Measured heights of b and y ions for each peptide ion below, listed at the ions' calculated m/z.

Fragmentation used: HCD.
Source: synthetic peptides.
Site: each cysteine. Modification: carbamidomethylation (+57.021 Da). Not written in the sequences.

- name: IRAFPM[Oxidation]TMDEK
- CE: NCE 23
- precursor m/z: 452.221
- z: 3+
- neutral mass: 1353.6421
"m/e","Relative","annotation"
"147.1128","97","y1+"
"244.6526","28","b4++"
"270.1924","28","b2+"
"276.1554","375","y2+"
"293.1790","444","b5++"
"312.1389","55","y5++"
"341.2296","28","b3+"
"366.6967","278","b6++"
"391.1823","166","y3+"
"417.2206","83","b7++"
"434.1830","347","y7++"
"488.2980","999","b4+"
"522.2228","264","y4+"
"540.2543","28","b9++"
"623.2705","638","y5+"
"732.3862","97","b6+"
"770.3059","111","y6+"
"833.4338","42","b7+"

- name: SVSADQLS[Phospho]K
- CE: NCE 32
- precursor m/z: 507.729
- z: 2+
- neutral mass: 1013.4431
"m/e","Relative","annotation"
"147.1128","200","y1+"
"187.1077","739","b2+"
"274.1397","100","b3+"
"314.1112","100","y2+"
"427.1952","30","y3+"
"670.2808","160","y5+"
"741.3179","100","y6+"
"828.3499","999","y7+"

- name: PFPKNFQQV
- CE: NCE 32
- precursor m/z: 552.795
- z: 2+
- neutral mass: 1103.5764
"m/e","Relative","annotation"
"118.0863","90","y1+"
"245.1284","430","b2+"
"246.1448","60","y2+"
"342.1812","310","b3+"
"374.2034","20","y3+"
"430.2267","20","b7++"
"430.7349","80","y7++"
"494.2560","20","b8++"
"521.2719","20","y4+"
"584.3191","20","b5+"
"635.3148","30","y5+"
"731.3875","40","b6+"
"763.4097","100","y6+"
"859.4461","100","b7+"
"860.4625","999","y7+"
"987.5047","30","b8+"
"1007.5309","90","y8+"

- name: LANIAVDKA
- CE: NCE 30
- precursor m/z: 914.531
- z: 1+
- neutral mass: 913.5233
"m/e","Relative","annotation"
"185.1284","150","b2+"
"218.1499","130","y2+"
"299.1714","999","b3+"
"333.1768","220","y3+"
"412.2554","390","b4+"
"432.2453","280","y4+"
"483.2926","509","b5+"
"503.2824","360","y5+"
"582.3610","280","b6+"
"616.3665","90","y6+"
"697.3879","140","b7+"
"730.4094","130","y7+"
"801.4465","70","y8+"

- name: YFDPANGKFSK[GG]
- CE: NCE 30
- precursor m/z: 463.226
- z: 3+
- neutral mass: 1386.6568
"m/e","Relative","annotation"
"131.0815","10","y1++"
"261.1557","290","y1+"
"311.1390","450","b2+"
"312.1792","30","y4++"
"340.6899","20","y5++"
"348.1878","220","y2+"
"426.1660","420","b3+"
"433.2299","40","y7++"
"481.7563","999","y8++"
"495.2562","190","y3+"
"523.2188","130","b4+"
"539.2698","100","y9++"
"594.2559","40","b5+"
"623.3511","350","y4+"
"680.3726","430","y5+"
"794.4155","470","y6+"
"865.4526","320","y7+"
"962.5054","110","y8+"

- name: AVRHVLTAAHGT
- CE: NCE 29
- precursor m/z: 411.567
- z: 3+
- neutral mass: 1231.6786
"m/e","Relative","annotation"
"120.0655","60","y1+"
"171.1128","10","b2+"
"177.0870","60","y2+"
"232.6400","190","b4++"
"279.1375","10","y6++"
"282.1743","290","b5++"
"314.1459","260","y3+"
"327.2139","150","b3+"
"335.6796","10","y7++"
"338.7163","170","b6++"
"385.1830","100","y4+"
"389.2401","100","b7++"
"424.7587","190","b8++"
"456.2201","160","y5+"
"460.2773","170","b9++"
"464.2728","999","b4+"
"528.8067","10","b10++"
"531.7938","50","y10++"
"557.2678","480","y6+"
"563.3412","480","b5+"
"581.3280","20","y11++"
"670.3519","170","y7+"
"676.4253","40","b6+"
"848.5101","20","b8+"
"919.5472","80","b9+"

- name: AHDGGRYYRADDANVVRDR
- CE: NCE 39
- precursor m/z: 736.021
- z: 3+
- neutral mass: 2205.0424
"m/e","Relative","annotation"
"175.1190","999","y1+"
"209.1033","639","b2+"
"290.1459","90","y2+"
"324.1302","120","b3+"
"379.1725","10","b7++"
"415.2356","130","y7++"
"472.7491","70","y8++"
"538.7546","70","b9++"
"574.2732","40","b10++"
"594.2743","30","b6+"
"631.7867","280","b11++"
"689.3002","330","b12++"
"724.8187","20","b13++"
"781.8402","120","b14++"
"829.4639","50","y7+"
"831.3744","30","b15++"
"880.9086","20","b16++"
"944.4908","20","y8+"
"958.9592","20","b17++"
"999.4805","20","y17++"
"1016.4726","20","b18++"

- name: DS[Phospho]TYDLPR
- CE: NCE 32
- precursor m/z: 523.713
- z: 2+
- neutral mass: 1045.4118
"m/e","Relative","annotation"
"175.1190","110","y1+"
"272.1717","460","y2+"
"283.0326","40","b2+"
"332.1767","80","y5++"
"385.2558","599","y3+"
"500.2827","999","y4+"
"663.3461","919","y5+"
"764.3937","110","y6+"

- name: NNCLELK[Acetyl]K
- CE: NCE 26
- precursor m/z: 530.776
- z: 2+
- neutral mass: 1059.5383
"m/e","Relative","annotation"
"147.1128","410","y1+"
"229.0931","470","b2+"
"317.2183","340","y2+"
"389.1238","350","b3+"
"416.7335","180","y6++"
"430.3024","440","y3+"
"473.7549","220","y7++"
"502.2079","50","b4+"
"559.3450","749","y4+"
"631.2504","70","b5+"
"672.4291","879","y5+"
"744.3345","40","b6+"
"832.4597","999","y6+"
"914.4400","40","b7+"
"946.5026","80","y7+"

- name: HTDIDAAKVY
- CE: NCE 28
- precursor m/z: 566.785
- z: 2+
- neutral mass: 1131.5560
"m/e","Relative","annotation"
"182.0812","679","y1+"
"239.1139","170","b2+"
"281.1496","300","y2+"
"409.2445","110","y3+"
"426.7141","110","b8++"
"476.2484","999","b9++"
"551.3188","60","y5+"
"582.2518","160","b5+"
"653.2889","220","b6+"
"724.3260","919","b7+"
"852.4210","529","b8+"
"894.4567","130","y8+"
"995.5044","150","y9+"

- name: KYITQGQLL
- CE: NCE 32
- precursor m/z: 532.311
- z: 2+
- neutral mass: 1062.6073
"m/e","Relative","annotation"
"132.1019","450","y1+"
"245.1860","450","y2+"
"292.1656","80","b2+"
"317.6816","40","b5++"
"346.1923","90","b6++"
"405.2496","420","b3+"
"410.2216","50","b7++"
"430.2660","10","y4+"
"466.7636","30","b8++"
"506.2973","130","b4+"
"558.3246","10","y5+"
"634.3559","270","b5+"
"659.3723","30","y6+"
"691.3774","210","b6+"
"819.4359","999","b7+"
"932.5200","250","b8+"

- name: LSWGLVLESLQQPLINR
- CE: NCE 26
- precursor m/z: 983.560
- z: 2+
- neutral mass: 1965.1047
"m/e","Relative","annotation"
"175.1190","170","y1+"
"289.1619","390","y2+"
"402.2459","160","y3+"
"444.2242","160","b4+"
"557.3082","180","b5+"
"612.3828","999","y5+"
"656.3766","360","b6+"
"740.4413","519","y6+"
"769.4607","120","b7+"
"868.4999","450","y7+"
"883.5016","200","y15++"
"898.5033","240","b8+"
"981.5840","270","y8+"
"1068.6160","539","y9+"
"1197.6586","500","y10+"
"1226.6780","150","b11+"
"1310.7427","699","y11+"
"1354.7366","230","b12+"
"1409.8110","250","y12+"
"1579.9166","50","y14+"
"1677.9574","50","b15+"